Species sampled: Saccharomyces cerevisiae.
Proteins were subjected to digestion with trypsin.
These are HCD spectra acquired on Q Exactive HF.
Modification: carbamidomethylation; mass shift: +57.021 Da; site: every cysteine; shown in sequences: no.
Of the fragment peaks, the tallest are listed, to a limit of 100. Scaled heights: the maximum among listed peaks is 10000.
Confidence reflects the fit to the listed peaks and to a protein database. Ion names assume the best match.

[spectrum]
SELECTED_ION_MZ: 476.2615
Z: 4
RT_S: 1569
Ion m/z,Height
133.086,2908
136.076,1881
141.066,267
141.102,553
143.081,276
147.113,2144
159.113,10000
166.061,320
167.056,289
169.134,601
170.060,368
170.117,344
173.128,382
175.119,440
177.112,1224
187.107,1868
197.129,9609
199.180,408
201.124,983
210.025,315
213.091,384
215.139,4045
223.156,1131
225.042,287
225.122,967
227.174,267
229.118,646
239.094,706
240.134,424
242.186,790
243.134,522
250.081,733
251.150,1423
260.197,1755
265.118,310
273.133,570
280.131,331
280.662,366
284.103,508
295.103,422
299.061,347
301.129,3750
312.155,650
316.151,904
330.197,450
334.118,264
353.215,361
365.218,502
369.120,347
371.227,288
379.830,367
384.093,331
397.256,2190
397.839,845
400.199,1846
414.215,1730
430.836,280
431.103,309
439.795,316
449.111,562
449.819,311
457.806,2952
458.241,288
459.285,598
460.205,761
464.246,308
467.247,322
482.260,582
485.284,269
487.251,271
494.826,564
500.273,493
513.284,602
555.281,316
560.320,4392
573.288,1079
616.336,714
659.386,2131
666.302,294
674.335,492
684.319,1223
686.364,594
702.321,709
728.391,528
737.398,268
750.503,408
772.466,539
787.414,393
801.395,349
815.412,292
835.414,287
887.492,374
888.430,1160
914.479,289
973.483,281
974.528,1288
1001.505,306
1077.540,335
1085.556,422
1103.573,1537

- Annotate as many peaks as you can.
  imm Y 136.076; y1+ 147.113; a2+ 215.139; b2-H2O+ 225.122; y2-H2O+ 242.186; b2+ 243.134; y2+ 260.197; y4++ 280.662; b3-H2O+ 312.155; internal SVE 316.151; y5++ 330.197; internal ELK-H2O 353.215; internal ELK 371.227; y3+ 397.256; internal VYH 400.199; internal YHI 414.215; internal KESD 460.205; internal ELKE 500.273; internal LVYH 513.284; y4+ 560.320; y10++ 616.336; y5+ 659.386; y12-H2O++ 728.391; y12++ 737.398; y6+ 772.466; y7+ 887.492; y8+ 974.528; y9-H2O+ 1085.556; y9+ 1103.573

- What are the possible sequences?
  EISVELKESDLVYHIK [0.99]

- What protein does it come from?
  NEDD8-like protein RUB1 (RUB1, Q03919), residues 12 to 27.

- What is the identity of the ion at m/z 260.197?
  m/z 260.197 is due to y2+, that is, the last 2 residues (IK), charge 1+.

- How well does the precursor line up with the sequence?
  Taking 476.2609 as the calculated m/z, the error equals +1.2 ppm.